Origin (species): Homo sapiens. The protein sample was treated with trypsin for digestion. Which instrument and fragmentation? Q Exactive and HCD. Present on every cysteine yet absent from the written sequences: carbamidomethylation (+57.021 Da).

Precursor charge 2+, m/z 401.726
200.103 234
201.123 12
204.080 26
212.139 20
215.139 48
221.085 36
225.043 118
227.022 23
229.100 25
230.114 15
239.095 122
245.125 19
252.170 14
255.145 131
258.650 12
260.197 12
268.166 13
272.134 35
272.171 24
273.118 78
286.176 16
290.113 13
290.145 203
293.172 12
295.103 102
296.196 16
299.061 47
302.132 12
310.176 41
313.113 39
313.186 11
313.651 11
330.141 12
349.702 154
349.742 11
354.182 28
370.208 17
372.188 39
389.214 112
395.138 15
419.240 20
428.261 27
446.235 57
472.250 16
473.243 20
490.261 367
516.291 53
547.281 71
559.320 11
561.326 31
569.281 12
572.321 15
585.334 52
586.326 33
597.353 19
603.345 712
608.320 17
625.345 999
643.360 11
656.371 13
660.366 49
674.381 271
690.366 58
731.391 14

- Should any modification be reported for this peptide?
  None.

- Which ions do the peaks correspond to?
  290.15 [y2 +DR]; 389.21 [y3 +V]; 490.26 [y4 +T]; 603.35 [y5 +L]; 200.10 [b2 +AQ]; 313.19 [b3 +L]; 272.13 [y2-H2O]; 273.12 [y2-NH3]; 372.19 [y3-NH3]; 472.25 [y4-H2O]; 585.33 [y5-H2O]; 293.17 [y5-H2O++]

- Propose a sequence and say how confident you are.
  AQLTVDR
Estimated confidence: very high

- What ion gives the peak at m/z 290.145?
  Ion y2 is the peak at m/z 290.145: the last 2 residues (DR), charge 1+.

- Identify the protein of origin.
  Immunoglobulin superfamily member 22 (IGSF22, Q8N9C0), residues 410 to 416.

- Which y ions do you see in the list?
  y2, y3, y4 and y5.